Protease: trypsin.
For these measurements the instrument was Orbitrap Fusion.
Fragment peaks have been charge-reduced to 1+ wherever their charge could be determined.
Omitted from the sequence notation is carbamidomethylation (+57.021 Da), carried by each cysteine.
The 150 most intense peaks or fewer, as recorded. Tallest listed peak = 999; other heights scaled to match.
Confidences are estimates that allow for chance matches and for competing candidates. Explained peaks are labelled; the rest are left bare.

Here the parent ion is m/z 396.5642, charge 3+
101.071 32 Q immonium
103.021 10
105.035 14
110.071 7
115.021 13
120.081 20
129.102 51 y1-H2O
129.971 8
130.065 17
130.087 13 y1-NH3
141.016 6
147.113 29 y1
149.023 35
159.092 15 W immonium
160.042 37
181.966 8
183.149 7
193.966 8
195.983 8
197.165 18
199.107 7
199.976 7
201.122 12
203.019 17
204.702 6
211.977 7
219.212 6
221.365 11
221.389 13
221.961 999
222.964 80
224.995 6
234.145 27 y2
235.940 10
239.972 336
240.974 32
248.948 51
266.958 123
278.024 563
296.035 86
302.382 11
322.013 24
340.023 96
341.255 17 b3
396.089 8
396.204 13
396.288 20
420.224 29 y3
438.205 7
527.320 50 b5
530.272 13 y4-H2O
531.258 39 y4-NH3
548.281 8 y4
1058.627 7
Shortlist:
#1 KVLADLQWSK: 0.90
Mods: none; Formula: C55H90N14O15; Calculated monoisotopic mass: 1186.6710 Da; Mass error: -0.2 ppm; Backbone bonds with an ion: 6 of 9; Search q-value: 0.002; Neutral mass: 1186.671 Da; Order taken from the database: K1-L3, A4-D5